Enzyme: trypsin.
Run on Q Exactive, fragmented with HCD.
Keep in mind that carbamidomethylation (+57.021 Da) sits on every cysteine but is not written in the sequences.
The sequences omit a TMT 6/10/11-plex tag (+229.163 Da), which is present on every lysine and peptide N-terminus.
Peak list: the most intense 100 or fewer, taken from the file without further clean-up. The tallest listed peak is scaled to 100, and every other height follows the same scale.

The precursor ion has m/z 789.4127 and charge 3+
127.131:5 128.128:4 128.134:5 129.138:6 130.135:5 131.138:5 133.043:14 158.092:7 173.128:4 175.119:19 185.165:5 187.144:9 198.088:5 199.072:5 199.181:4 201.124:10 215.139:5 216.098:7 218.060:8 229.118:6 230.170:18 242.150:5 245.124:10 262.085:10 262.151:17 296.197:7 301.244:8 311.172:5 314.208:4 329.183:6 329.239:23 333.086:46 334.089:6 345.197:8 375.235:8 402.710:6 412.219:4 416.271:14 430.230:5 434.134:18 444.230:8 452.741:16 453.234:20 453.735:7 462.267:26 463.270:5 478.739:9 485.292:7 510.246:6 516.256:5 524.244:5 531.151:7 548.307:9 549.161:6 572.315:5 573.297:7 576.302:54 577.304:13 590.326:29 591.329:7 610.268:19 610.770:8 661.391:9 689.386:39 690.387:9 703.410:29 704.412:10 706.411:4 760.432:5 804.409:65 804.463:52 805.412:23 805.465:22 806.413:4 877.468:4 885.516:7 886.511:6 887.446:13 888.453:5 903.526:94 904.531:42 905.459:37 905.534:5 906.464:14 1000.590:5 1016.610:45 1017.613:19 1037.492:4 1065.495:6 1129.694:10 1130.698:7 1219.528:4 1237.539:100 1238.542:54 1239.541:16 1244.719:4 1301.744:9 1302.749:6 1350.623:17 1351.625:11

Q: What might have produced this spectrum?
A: VSCLDTCGDLLVTLQSLSR (99%)

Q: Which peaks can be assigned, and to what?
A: 1237.539 b9, 903.526 y8, 804.409 b5, 576.302 b3, 1238.542 b9 isotope, 804.463 y7, 333.086 int CGD, 1016.610 y9, 904.531 y8 isotope, 689.386 b4, 905.459 b6, 590.326 y5, 703.410 y6, 462.267 y4, 805.412 b5 isotope, 329.239 b1, 805.465 y7 isotope, 1017.613 y9 isotope, 175.119 y1, 434.134 int DTCG, 230.170 whole tag, 262.151 y2, 1350.623 b10, 1239.541 b9 2nd isotope, 133.043 imm. C(cam), 416.271 b2, 906.464 b6 isotope, 577.304 b3 isotope, 887.446 b6-18, 1351.625 b10 isotope, 1129.694 y10, 245.124 y2-17, 704.412 y6 isotope, 201.124 int VT, 262.085 int TC, 661.391 a4, 690.387 b4 isotope, 187.144 int TL-28, 548.307 a3, 1301.744 y12, 375.235 y3, 301.244 a1, 218.060 int CG, 885.516 y8-18, 158.092 y1-17, 591.329 y5 isotope, 573.297 y5-17, 1130.698 y10 isotope, 216.098 int QS, 296.197 int LVT-18, 229.118 int LD, 129.138 reporter ion, 1065.495 b7, 329.183 int LQS, 1302.749 y12 isotope, 334.089 int CGD isotope, 127.131 reporter ion, 572.315 y5-18, 463.270 y4 isotope, 888.453 b6-18 isotope, 242.150 int LQ, 128.134 reporter ion, 198.088 int QS-18, 215.139 int TL, 311.172 int LQS-18, 131.138 reporter ion, 905.534 y8 2nd isotope, 130.135 reporter ion, 430.230 int TLQS, 314.208 int LVT, 877.468 a6, 806.413 b5 2nd isotope, 128.128 reporter ion, 1219.528 b9-18, 1037.492 a7, 1244.719 y11, 173.128 int VT-28

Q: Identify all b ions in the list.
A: b1, b2, b3, b4, b5, b6, b7, b9 and b10.

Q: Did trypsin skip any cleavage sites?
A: None.

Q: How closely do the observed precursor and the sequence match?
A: The computed m/z is 789.4134; the error is therefore -0.9 ppm.

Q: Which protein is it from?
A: BOS complex subunit NOMO1 (NOMO1, Q15155), residues 509 to 527 (other genes whose proteins hold it: 2).